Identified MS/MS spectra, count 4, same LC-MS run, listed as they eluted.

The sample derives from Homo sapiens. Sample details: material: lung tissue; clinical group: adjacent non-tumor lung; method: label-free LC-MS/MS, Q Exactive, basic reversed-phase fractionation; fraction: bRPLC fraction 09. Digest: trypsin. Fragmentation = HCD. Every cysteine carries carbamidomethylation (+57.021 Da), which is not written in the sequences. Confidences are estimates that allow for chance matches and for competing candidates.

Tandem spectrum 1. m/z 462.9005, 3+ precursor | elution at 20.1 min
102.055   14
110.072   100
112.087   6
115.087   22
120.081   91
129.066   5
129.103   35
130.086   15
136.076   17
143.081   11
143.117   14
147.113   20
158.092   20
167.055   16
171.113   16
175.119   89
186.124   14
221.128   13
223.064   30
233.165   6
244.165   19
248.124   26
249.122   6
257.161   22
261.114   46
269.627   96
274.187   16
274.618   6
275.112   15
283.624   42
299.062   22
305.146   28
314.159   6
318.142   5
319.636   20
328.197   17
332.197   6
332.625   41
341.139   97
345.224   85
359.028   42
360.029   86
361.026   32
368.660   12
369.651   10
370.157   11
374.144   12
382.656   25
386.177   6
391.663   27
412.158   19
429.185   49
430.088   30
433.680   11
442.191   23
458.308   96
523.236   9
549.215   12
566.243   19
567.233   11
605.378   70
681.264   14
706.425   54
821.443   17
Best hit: (carb)-NRDHDTFLAVR (prob. 99%)
Elemental formula: C58H91N21O19 | Explained intensity: 59% | Cleavages seen: 9 of 10 | Taxon: Homo sapiens | Order taken from the database: N1-R2
Peak annotations:
110.072  imm(H)
112.087  imm(R-NH3)
120.081  imm(F)
143.117  internal AV-CO
158.092  y1-NH3
171.113  internal AV
175.119  y1
221.128  internal TF-CO
249.122  internal TF
257.161  y2-NH3
274.187  y2
274.618  b4-H2O²⁺
275.112  b4-NH3²⁺
283.624  b4²⁺
314.159  b2
328.197  y3-NH3
332.197  internal FLA
332.625  b5-NH3²⁺
341.139  b5²⁺
345.224  y3
382.656  b6-H2O²⁺
391.663  b6²⁺
412.158  b3-NH3
429.185  b3
458.308  y4
549.215  b4-NH3
566.243  b4
605.378  y5
681.264  b5
706.425  y6
821.443  y7

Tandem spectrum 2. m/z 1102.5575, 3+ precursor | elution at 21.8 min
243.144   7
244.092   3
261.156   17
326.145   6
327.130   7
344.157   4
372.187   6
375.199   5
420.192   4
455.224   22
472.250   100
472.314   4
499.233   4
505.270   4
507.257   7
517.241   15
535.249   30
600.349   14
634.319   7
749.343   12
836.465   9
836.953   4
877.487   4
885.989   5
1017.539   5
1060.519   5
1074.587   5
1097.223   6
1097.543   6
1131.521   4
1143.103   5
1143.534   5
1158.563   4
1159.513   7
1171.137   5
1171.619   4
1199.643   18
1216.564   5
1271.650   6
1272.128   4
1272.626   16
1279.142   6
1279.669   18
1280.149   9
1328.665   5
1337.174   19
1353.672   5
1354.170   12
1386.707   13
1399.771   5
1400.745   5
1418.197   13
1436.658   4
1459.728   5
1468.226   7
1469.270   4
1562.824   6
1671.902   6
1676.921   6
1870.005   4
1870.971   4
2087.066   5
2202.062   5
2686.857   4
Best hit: (ac)-SGGKYVDSEGHLYTVPIREQGNIYKPNNK (prob. 99%)
Elemental formula: C146H225N41O47 | Explained intensity: 48% | Cleavages seen: 12 of 28 | Taxon: Homo sapiens | Order taken from the database: S1-G3, S8-L12, Y13-G21, N22-I23, N28-K29
Peak annotations:
243.144  y2-H2O
244.092  b3
261.156  y2
326.145  internal PNN
372.187  b4
375.199  y3
455.224  y4-NH3
472.250  y4
507.257  a5
517.241  b5-H2O
535.249  b5
600.349  y5
634.319  b6
749.343  b7
1017.539  y17²⁺
1158.563  b21²⁺
1272.128  b23²⁺
1353.672  b24²⁺
1354.170  b24²⁺+i

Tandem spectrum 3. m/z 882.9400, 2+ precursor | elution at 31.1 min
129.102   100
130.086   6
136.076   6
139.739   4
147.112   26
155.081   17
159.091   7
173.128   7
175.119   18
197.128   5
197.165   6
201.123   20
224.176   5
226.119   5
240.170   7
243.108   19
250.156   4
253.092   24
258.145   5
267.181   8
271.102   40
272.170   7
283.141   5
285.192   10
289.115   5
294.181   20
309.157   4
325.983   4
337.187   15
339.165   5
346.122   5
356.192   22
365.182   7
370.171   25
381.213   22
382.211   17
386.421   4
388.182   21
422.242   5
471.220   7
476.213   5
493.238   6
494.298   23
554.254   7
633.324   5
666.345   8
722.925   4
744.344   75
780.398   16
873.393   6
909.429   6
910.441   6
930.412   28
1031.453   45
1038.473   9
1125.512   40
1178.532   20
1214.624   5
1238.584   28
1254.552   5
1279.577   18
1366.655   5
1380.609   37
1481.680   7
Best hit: (carb)-KINQLSEENGDLSFK (prob. 99%)
Elemental formula: C75H121N21O28 | Explained intensity: 40% | Cleavages seen: 12 of 14 | Taxon: Homo sapiens | Order taken from the database: K1-I2, G10-D11
Peak annotations:
129.102  y1-H2O
130.086  y1-NH3
147.112  y1
267.181  b2-H2O
285.192  b2
294.181  y2
346.122  internal SEE
356.192  internal INQ
381.213  y3
382.211  b3-NH3
494.298  y4
554.254  y10-H2O²⁺
666.345  y6
780.398  y7
909.429  y8
910.441  y8+i
1038.473  y9
1125.512  y10
1238.584  y11
1254.552  b11-NH3
1366.655  y12

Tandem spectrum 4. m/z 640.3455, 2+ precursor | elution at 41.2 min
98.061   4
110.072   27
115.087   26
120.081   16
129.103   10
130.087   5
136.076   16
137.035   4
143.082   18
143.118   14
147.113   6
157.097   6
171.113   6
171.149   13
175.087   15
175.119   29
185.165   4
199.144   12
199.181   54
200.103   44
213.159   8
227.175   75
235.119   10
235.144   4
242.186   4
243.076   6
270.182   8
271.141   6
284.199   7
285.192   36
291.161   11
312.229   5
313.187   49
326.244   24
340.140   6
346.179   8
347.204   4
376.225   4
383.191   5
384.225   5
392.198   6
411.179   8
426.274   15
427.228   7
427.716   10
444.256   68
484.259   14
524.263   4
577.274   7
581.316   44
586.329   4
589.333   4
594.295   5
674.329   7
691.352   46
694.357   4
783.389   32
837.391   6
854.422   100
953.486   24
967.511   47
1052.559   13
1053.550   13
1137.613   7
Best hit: (carb)-VGILSWHPTAR (prob. 90%)
Elemental formula: C58H90N18O15 | Explained intensity: 66% | Cleavages seen: 8 of 10 | Taxon: Homo sapiens | Order taken from the database: S5-W6, T9-A10
Peak annotations:
110.072  imm(H)
115.087  a1
143.082  b1
143.118  internal GI-CO
171.113  internal GI
175.119  y1
199.181  internal IL-CO
200.103  b2
227.175  internal IL
235.119  internal HP
284.199  internal GIL
285.192  a3
291.161  y5²⁺
313.187  b3
347.204  y3
411.179  internal SWH
426.274  b4
427.228  y4-NH3
427.716  y7²⁺
444.256  y4
484.259  y8²⁺
524.263  internal LSWH
581.316  y5
854.422  y7
967.511  y8
1137.613  y10